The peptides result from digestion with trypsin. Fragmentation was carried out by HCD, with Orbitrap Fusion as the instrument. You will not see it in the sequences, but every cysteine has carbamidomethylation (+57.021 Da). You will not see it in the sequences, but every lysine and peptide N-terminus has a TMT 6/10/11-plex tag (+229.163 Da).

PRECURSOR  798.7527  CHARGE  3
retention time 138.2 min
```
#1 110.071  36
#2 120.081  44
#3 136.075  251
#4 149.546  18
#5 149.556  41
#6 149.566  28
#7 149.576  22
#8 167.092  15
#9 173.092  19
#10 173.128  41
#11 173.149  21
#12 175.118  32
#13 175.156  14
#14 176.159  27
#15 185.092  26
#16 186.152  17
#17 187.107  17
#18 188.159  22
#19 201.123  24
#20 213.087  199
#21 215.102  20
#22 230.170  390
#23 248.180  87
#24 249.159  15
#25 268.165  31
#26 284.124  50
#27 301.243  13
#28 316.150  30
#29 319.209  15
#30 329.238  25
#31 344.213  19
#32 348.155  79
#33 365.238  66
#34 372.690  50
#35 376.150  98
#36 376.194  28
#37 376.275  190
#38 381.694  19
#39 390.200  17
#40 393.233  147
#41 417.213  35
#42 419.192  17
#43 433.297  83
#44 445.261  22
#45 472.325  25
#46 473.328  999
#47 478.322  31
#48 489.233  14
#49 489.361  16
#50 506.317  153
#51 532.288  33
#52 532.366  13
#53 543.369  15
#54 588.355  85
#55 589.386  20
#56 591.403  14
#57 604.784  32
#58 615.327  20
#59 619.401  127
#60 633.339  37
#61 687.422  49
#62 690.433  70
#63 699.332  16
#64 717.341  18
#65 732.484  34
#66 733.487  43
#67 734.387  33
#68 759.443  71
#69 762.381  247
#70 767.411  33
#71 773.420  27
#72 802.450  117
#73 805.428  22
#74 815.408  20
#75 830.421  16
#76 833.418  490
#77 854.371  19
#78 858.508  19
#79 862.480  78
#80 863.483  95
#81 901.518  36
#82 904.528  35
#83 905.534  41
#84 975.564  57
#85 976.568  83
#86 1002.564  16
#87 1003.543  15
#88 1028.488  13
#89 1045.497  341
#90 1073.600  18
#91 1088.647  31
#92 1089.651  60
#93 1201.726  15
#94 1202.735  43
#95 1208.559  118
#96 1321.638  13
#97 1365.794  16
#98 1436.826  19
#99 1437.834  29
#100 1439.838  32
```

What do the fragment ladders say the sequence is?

A neutral mass of 2393.236 Da follows from the precursor at m/z 798.7527 with charge 3+.

y ions read from the C-terminal end; the starting point is water plus a proton (19.018):
y1 376.275: +357.257 = K(+229.16)
y2 473.328: +97.053 = P
y3 588.355: +115.027 = D
y4 687.422: +99.067 = V
y5 802.450: +115.028 = D
y6 901.518: +99.068 = V
y7 1002.564: +101.046 = T
y8 1073.600: +71.036 = A
The last y ion falls 1320.64 short of MH+, which corresponds to a gap of unknown composition

The b series is read from the N-terminus and starts from a proton (1.007):
b1 344.213: +343.206 = N with the terminal +229.16
b2 445.261: +101.048 = T
b3 532.288: +87.027 = S
b4 633.339: +101.051 = T
b5 762.381: +129.042 = E
b6 833.418: +71.037 = A
b8 1045.497: +212.079 = a gap that fits D + P (order open)
b9 1208.559: +163.062 = Y
b10 1321.638: +113.079 = L/I

These singly charged ions give only part of the sequence: NTSTEA{212.079}YLATVDVDPK. Leu and Ile weigh the same, so both are written L.

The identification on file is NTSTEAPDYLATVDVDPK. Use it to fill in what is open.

- PD: calculated 212.080, observed 212.079
Whole peptide: calculated 2393.237 Da, measured 2393.236.

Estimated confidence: firm
Annotation: 473.328: y2 | 833.418: b6 | 230.170: whole tag | 1045.497: b8 | 136.075: immonium Y | 762.381: b5 | 213.087: internal PD | 376.275: y1 | 1208.559: b9 | 802.450: y5 | 376.150: internal PDY | 588.355: y3 | 284.124: internal APD | 687.422: y4 | 173.128: internal TV-28 | 633.339: b4 | 901.518: y6 | 734.387: a5 | 532.288: b3 | 316.150: internal TVD | 185.092: internal PD-28 | 201.123: internal TV | 805.428: a6 | 445.261: b2 | 815.408: b6-18 | 615.327: b4-18 | 215.102: internal VD | 344.213: b1 | 173.092: internal AT | 1073.600: y8 | 187.107: internal VD-28 | 1002.564: y7 | 489.233: internal PDYL | 1321.638: b10